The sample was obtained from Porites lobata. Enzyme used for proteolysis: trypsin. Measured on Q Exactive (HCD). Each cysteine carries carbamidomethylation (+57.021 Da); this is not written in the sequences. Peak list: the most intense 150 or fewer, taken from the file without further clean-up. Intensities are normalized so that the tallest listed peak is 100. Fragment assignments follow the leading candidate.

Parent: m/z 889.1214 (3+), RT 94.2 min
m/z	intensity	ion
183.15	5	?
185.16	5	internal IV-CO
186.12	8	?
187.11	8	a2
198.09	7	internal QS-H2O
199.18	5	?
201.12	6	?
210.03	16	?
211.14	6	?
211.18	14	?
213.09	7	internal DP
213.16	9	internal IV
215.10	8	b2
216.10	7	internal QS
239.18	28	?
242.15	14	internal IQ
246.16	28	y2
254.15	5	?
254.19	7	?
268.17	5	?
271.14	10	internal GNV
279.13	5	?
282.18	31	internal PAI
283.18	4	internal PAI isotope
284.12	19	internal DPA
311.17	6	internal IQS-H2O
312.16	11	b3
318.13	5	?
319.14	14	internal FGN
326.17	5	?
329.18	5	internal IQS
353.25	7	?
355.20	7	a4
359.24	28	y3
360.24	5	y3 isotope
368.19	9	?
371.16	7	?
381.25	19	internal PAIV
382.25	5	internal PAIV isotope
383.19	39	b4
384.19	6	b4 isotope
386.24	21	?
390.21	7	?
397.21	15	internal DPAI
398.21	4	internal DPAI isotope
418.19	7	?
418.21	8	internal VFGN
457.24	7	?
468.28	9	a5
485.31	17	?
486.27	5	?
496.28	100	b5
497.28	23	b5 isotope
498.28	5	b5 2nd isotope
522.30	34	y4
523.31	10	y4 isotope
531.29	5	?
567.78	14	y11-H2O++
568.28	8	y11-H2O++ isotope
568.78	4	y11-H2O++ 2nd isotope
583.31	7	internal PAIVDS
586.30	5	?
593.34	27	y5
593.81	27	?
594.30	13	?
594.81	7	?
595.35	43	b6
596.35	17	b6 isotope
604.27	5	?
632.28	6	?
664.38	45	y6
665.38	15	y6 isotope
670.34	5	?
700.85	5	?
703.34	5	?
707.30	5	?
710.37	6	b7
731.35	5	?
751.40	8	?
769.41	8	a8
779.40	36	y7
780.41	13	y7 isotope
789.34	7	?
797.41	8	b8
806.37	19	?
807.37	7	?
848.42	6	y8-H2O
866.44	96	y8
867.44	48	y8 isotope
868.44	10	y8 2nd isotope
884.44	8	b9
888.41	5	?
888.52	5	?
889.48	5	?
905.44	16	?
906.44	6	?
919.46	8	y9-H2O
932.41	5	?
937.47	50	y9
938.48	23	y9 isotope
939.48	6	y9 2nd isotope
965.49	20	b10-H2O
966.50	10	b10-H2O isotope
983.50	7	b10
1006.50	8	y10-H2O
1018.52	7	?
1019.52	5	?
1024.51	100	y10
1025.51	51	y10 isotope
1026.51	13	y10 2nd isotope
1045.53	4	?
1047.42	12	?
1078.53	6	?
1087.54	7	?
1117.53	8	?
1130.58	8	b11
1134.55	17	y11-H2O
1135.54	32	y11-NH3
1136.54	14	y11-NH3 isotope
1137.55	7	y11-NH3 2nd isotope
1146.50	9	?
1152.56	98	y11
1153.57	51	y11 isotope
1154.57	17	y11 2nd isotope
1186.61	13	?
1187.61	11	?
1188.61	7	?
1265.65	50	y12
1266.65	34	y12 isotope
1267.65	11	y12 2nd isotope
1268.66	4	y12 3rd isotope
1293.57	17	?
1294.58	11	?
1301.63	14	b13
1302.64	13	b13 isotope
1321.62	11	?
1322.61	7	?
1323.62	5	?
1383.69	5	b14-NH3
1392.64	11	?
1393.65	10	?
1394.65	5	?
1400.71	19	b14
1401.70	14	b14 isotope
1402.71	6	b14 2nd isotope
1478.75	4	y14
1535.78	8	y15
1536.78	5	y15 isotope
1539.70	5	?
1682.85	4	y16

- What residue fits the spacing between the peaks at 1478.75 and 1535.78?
  A residue mass of 57.02, that of glycine (G), matches the observed gap of 57.03.

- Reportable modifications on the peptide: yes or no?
  Negative.

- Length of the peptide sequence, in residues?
  26 residues.

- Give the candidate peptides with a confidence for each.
  VDPAIVDSSVFGNVIQSASDAAYLAR - 99%

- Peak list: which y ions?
  y2, y3, y4, y5, y6, y7, y8, y9, y10, y11, y12, y14, y15 and y16.

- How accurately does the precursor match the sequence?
  The calculated m/z comes out at 889.1204, for an error of +1.1 ppm.